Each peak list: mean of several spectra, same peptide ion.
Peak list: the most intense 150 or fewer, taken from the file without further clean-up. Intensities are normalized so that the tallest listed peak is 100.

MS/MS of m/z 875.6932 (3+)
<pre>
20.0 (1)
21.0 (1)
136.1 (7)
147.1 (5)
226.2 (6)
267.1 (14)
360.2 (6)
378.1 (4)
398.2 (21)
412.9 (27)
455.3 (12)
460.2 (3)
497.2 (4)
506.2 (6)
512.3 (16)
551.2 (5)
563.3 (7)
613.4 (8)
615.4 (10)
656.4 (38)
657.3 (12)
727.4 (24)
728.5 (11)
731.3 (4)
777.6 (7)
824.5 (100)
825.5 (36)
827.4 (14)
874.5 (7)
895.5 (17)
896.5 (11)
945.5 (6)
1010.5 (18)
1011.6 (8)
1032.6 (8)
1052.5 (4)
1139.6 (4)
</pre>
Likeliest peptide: MYQGAGADM(ox)GGAGGMDEDAPAGSGGPGPK - tentative; alternatively MYQGAGADMGGAGGM(ox)DEDAPAGSGGPGPK - tentative; alternatively M(ox)YQGAGADMGGAGGMDEDAPAGSGGPGPK - doubtful
Localization is not certain.
Peak labels (first sequence): immonium Y 136.1, y1 147.1, y2-H2O 226.2, a2 267.1, y4 398.2, y10²⁺ 412.9, y5 455.3, y6 512.3, b5 551.2, y8 656.4, y8+i 657.3, y9 727.4, y9+i 728.5, y10 824.5, y10+i 825.5, y11 895.5, y11+i 896.5, y12 1010.5, y12+i 1011.6, y13 1139.6

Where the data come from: The biological source of the sample is Zea mays. Fragmentation by HCD. Expect fragment mass errors of up to 0.5 m/z.